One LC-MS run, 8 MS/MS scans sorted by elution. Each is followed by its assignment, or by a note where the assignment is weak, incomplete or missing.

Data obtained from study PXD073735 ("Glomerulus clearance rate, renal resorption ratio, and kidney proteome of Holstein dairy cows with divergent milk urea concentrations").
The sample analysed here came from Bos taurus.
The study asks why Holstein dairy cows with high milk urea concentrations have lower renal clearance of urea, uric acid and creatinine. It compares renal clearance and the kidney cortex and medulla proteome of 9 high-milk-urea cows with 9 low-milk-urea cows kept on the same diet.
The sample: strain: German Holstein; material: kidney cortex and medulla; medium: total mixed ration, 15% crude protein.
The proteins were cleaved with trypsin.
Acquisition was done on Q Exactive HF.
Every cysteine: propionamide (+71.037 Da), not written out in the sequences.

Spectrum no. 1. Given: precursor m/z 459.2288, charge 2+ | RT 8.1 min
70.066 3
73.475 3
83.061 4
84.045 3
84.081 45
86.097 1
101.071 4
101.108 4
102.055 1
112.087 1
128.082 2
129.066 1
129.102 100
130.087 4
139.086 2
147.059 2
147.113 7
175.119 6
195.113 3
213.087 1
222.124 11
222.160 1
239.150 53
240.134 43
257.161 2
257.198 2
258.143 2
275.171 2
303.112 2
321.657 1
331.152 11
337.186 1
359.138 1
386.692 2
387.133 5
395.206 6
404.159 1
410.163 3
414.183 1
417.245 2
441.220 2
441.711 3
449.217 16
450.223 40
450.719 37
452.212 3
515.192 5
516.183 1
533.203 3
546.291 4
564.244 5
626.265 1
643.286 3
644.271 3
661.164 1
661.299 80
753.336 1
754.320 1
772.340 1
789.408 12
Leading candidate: QKPDCQK, probability 0.99
Bonds covered: 5 of 6 | Specificity: one end was not made by the enzyme
Peak assignments:
70.066 3 imm. P
73.475 3 ?
83.061 4 ?
84.045 3 imm. Q-NH3
84.081 45 imm. K-NH3
86.097 1 ?
101.071 4 a1
101.108 4 imm. K
102.055 1 ?
112.087 1 ?
128.082 2 ?
129.066 1 ?
129.102 100 y1-H2O
130.087 4 y1-NH3
139.086 2 ?
147.059 2 ?
147.113 7 y1
175.119 6 ?
195.113 3 ?
213.087 1 int(PD)
222.124 11 ?
222.160 1 ?
239.150 53 b2-H2O
240.134 43 b2-NH3
257.161 2 b2
257.198 2 ?
258.143 2 y2-NH3
275.171 2 y2
303.112 2 int(CQ)
321.657 1 ?
331.152 11 y5^2
337.186 1 b3-NH3
359.138 1 ?
386.692 2 ?
387.133 5 int(PDC)
395.206 6 ?
404.159 1 ?
410.163 3 ?
414.183 1 ?
417.245 2 ?
441.220 2 ?
441.711 3 ?
449.217 16 y3
450.223 40 parent-H2O^2
450.719 37 parent-NH3^2
452.212 3 b4-NH3
515.192 5 int(PDCQ)
516.183 1 ?
533.203 3 ?
546.291 4 ?
564.244 5 y4
626.265 1 b5-NH3
643.286 3 b5
644.271 3 y5-NH3
661.164 1 ?
661.299 80 y5
753.336 1 b6-H2O
754.320 1 b6-NH3
772.340 1 ?
789.408 12 ?

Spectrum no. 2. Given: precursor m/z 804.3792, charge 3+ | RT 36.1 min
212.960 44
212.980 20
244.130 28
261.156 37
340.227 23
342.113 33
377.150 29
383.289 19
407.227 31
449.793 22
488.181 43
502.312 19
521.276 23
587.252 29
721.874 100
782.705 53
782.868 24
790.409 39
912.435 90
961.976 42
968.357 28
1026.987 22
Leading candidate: QTMQVDEHPRPQTTMEQLNK, probability 0.90
Bonds covered: 5 of 19
Peak assignments:
212.960 44 ?
212.980 20 ?
244.130 28 y2-NH3
261.156 37 y2
340.227 23 ?
342.113 33 ?
377.150 29 ?
383.289 19 ?
407.227 31 ?
449.793 22 ?
488.181 43 ?
502.312 19 ?
521.276 23 ?
587.252 29 ?
721.874 100 y12^2
782.705 53 ?
782.868 24 ?
790.409 39 y13^2
912.435 90 y15^2
961.976 42 y16^2
968.357 28 ?
1026.987 22 ?

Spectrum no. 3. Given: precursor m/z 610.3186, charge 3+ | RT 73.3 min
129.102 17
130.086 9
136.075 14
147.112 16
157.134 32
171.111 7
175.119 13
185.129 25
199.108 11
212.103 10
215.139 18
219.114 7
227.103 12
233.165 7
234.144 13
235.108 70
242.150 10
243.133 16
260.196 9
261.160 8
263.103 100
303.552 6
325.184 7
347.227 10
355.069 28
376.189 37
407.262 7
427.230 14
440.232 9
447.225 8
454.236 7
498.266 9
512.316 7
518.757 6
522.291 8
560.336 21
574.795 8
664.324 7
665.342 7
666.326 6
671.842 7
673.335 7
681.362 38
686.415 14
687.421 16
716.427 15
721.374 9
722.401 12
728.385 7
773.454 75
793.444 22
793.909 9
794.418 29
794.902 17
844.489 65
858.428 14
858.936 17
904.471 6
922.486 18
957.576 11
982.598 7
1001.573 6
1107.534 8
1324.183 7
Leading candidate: IQ[Deamidated]ARPNPEEALSDFLK, probability 0.90; alternatively IQARPN[Deamidated]PEEALSDFLK, probability 0.05
Bonds covered: 10 of 15
Peak assignments (top candidate):
129.102 17 y1-H2O
130.086 9 y1-NH3
136.075 14 ?
147.112 16 y1
157.134 32 ?
171.111 7 ?
175.119 13 ?
185.129 25 ?
199.108 11 ?
212.103 10 ?
215.139 18 a2
219.114 7 ?
227.103 12 ?
233.165 7 ?
234.144 13 ?
235.108 70 ?
242.150 10 ?
243.133 16 b2
260.196 9 y2
261.160 8 ?
263.103 100 ?
303.552 6 ?
325.184 7 ?
347.227 10 ?
355.069 28 ?
376.189 37 int(DFL)
407.262 7 y3
427.230 14 ?
440.232 9 ?
447.225 8 ?
454.236 7 b8^2
498.266 9 ?
512.316 7 ?
518.757 6 b9^2
522.291 8 y4
560.336 21 ?
574.795 8 y10^2
664.324 7 ?
665.342 7 ?
666.326 6 ?
671.842 7 y12-NH3^2
673.335 7 ?
681.362 38 b6
686.415 14 ?
687.421 16 ?
716.427 15 ?
721.374 9 ?
722.401 12 y6
728.385 7 ?
773.454 75 ?
793.444 22 y7
793.909 9 y14^2
794.418 29 ?
794.902 17 ?
844.489 65 ?
858.428 14 y15^2
858.936 17 y15^2 M+1
904.471 6 y8-H2O
922.486 18 y8
957.576 11 ?
982.598 7 ?
1001.573 6 ?
1107.534 8 b10
1324.183 7 ?

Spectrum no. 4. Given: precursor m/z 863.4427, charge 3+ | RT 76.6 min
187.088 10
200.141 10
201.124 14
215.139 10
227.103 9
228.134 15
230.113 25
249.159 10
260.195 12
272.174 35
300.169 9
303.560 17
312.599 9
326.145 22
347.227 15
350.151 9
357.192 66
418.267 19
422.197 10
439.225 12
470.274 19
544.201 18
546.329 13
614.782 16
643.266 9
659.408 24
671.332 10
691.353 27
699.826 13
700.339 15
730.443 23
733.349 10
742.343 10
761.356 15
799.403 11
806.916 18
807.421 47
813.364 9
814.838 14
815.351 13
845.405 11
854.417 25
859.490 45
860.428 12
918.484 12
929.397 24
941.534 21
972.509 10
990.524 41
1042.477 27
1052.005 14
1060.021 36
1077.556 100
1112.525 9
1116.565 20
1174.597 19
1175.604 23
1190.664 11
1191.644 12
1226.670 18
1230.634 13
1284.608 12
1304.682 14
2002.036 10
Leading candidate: VAWIN[Deamidated]GKQEEGANLSMEALQASLK, probability 0.80; alternatively VAWINGKQ[Deamidated]EEGANLSMEALQASLK, probability 0.05
Peak assignments (top candidate):
187.088 10 ?
200.141 10 ?
201.124 14 y4-NH3^2
215.139 10 ?
227.103 9 ?
228.134 15 int(NL)
230.113 25 ?
249.159 10 ?
260.195 12 y2
272.174 35 int(WI-CO)
300.169 9 int(WI)
303.560 17 ?
312.599 9 ?
326.145 22 ?
347.227 15 y3
350.151 9 ?
357.192 66 b3
418.267 19 y4
422.197 10 ?
439.225 12 ?
470.274 19 b4
544.201 18 ?
546.329 13 y5
614.782 16 ?
643.266 9 ?
659.408 24 y6
671.332 10 ?
691.353 27 ?
699.826 13 b13^2
700.339 15 ?
730.443 23 y7
733.349 10 ?
742.343 10 ?
761.356 15 ?
799.403 11 ?
806.916 18 ?
807.421 47 ?
813.364 9 ?
814.838 14 ?
815.351 13 ?
845.405 11 ?
854.417 25 ?
859.490 45 y8
860.428 12 ?
918.484 12 ?
929.397 24 ?
941.534 21 ?
972.509 10 y9-H2O
990.524 41 y9
1042.477 27 ?
1052.005 14 ?
1060.021 36 y20^2
1077.556 100 y10
1112.525 9 b21-H2O^2
1116.565 20 y21^2
1174.597 19 ?
1175.604 23 ?
1190.664 11 y11
1191.644 12 ?
1226.670 18 ?
1230.634 13 ?
1284.608 12 b12
1304.682 14 y12
2002.036 10 ?

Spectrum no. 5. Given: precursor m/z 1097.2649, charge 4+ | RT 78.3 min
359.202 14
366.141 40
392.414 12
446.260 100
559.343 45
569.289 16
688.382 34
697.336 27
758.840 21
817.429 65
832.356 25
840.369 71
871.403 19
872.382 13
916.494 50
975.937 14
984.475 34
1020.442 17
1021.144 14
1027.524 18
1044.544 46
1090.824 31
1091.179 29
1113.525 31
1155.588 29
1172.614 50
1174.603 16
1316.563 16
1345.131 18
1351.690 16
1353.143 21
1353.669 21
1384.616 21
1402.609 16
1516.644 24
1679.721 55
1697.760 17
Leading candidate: RNPSNQSSLESDSNYPSISTSEVGDTEDTLQQVEEIGLEK as its M+3 isotope, probability 0.90
Bonds covered: 15 of 39
Peak assignments:
359.202 14 ?
366.141 40 ?
392.414 12 ?
446.260 100 y4
559.343 45 y5
569.289 16 b5
688.382 34 y6
697.336 27 b6
758.840 21 b14^2
817.429 65 y7
832.356 25 ?
840.369 71 b15^2
871.403 19 b8
872.382 13 ?
916.494 50 y8
975.937 14 ?
984.475 34 b9
1020.442 17 ?
1021.144 14 ?
1027.524 18 y9-NH3
1044.544 46 y9
1090.824 31 ?
1091.179 29 ?
1113.525 31 b10
1155.588 29 y10-NH3
1172.614 50 y10
1174.603 16 ?
1316.563 16 ?
1345.131 18 ?
1351.690 16 ?
1353.143 21 ?
1353.669 21 ?
1384.616 21 b13-H2O
1402.609 16 b13
1516.644 24 b14
1679.721 55 b15
1697.760 17 ?

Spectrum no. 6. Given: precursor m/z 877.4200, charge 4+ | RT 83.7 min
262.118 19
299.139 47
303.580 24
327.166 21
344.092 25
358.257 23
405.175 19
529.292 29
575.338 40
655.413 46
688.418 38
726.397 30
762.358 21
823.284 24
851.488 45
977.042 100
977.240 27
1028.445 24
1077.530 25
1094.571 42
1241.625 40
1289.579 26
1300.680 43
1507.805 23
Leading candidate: YYQEFEDTEENKLTYTPIFNEYISLVEK as its M+1 isotope, probability 0.55; alternatively YYQEFEDTEEN[Deamidated]KLTYTPIFNEYISLVEK, probability 0.05
Peak assignments (top candidate):
262.118 19 ?
299.139 47 a2
303.580 24 ?
327.166 21 ?
344.092 25 ?
358.257 23 ?
405.175 19 int(QEF)
529.292 29 ?
575.338 40 y5
655.413 46 ?
688.418 38 y6
726.397 30 y12^2
762.358 21 ?
823.284 24 ?
851.488 45 y7
977.042 100 ?
977.240 27 ?
1028.445 24 ?
1077.530 25 y9-NH3
1094.571 42 y9
1241.625 40 y10
1289.579 26 ?
1300.680 43 ?
1507.805 23 ?

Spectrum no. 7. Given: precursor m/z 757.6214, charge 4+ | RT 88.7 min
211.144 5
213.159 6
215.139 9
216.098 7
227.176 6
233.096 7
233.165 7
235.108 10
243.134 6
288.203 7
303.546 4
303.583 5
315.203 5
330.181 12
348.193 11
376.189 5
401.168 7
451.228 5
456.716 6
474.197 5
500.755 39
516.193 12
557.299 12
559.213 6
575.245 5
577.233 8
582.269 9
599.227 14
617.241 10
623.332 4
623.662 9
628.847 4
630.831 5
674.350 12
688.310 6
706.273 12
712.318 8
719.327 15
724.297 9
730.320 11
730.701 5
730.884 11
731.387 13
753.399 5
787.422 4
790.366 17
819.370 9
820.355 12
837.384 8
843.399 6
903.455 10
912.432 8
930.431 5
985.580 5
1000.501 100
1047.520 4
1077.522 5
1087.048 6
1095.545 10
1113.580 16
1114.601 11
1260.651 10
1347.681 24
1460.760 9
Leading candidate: MTENTFIPTSDDTLISFLPLAHMFER as its M+1 isotope, probability 0.99
Bonds covered: 15 of 25
Peak assignments:
211.144 5 int(IP)
213.159 6 ?
215.139 9 int(TL)
216.098 7 int(NT)
227.176 6 int(LI)
233.096 7 b2
233.165 7 ?
235.108 10 int(SF)
243.134 6 ?
288.203 7 ?
303.546 4 ?
303.583 5 ?
315.203 5 ?
330.181 12 int(ISF-H2O)
348.193 11 int(ISF)
376.189 5 ?
401.168 7 int(PTSD)
451.228 5 y3
456.716 6 ?
474.197 5 ?
500.755 39 y8^2
516.193 12 int(PTSDD)
557.299 12 y9^2
559.213 6 b5-H2O
575.245 5 ?
577.233 8 b5
582.269 9 y4
599.227 14 ?
617.241 10 int(PTSDDT)
623.332 4 ?
623.662 9 ?
628.847 4 ?
630.831 5 y10^2
674.350 12 y11^2
688.310 6 ?
706.273 12 b6-H2O
712.318 8 ?
719.327 15 y5
724.297 9 b6
730.320 11 ?
730.701 5 y19^3
730.884 11 y12^2
731.387 13 y12^2 M+1
753.399 5 ?
787.422 4 y13^2
790.366 17 y6
819.370 9 b7-H2O
820.355 12 b7-NH3
837.384 8 b7
843.399 6 ?
903.455 10 y7
912.432 8 ?
930.431 5 ?
985.580 5 ?
1000.501 100 y8
1047.520 4 ?
1077.522 5 ?
1087.048 6 y19-NH3^2
1095.545 10 y19^2
1113.580 16 y9
1114.601 11 ?
1260.651 10 y10
1347.681 24 y11
1460.760 9 y12

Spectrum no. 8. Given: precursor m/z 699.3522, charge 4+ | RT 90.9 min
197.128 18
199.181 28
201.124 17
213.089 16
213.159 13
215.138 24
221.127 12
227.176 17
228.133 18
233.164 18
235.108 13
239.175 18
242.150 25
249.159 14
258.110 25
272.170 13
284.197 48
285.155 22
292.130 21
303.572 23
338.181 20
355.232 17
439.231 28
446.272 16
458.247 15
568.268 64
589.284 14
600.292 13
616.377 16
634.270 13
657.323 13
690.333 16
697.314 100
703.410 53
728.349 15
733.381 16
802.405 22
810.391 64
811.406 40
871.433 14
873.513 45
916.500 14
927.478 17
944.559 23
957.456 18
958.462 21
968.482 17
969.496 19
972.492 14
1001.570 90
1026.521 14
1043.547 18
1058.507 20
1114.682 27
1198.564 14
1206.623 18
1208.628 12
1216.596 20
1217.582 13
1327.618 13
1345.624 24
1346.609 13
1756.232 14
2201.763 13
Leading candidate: INGIFEQLGAYIQESATFLEETYR as its M+2 isotope, probability 0.98
Bonds covered: 14 of 23
Peak assignments:
197.128 18 ?
199.181 28 ?
201.124 17 ?
213.089 16 ?
213.159 13 ?
215.138 24 ?
221.127 12 ?
227.176 17 ?
228.133 18 b2
233.164 18 ?
235.108 13 ?
239.175 18 ?
242.150 25 int(LGA)
249.159 14 ?
258.110 25 ?
272.170 13 ?
284.197 48 ?
285.155 22 b3
292.130 21 int(GAY)
303.572 23 ?
338.181 20 y2
355.232 17 ?
439.231 28 y3
446.272 16 ?
458.247 15 ?
568.268 64 y4
589.284 14 ?
600.292 13 y10-NH3^2
616.377 16 ?
634.270 13 ?
657.323 13 b6-NH3
690.333 16 ?
697.314 100 y5
703.410 53 ?
728.349 15 y12-H2O^2
733.381 16 ?
802.405 22 b7
810.391 64 y6
811.406 40 ?
871.433 14 ?
873.513 45 ?
916.500 14 ?
927.478 17 ?
944.559 23 ?
957.456 18 y7
958.462 21 y7 M+1
968.482 17 ?
969.496 19 ?
972.492 14 ?
1001.570 90 ?
1026.521 14 b10-NH3
1043.547 18 b10
1058.507 20 y8
1114.682 27 ?
1198.564 14 y10-H2O
1206.623 18 b11
1208.628 12 ?
1216.596 20 y10
1217.582 13 ?
1327.618 13 y11-H2O
1345.624 24 y11
1346.609 13 ?
1756.232 14 ?
2201.763 13 ?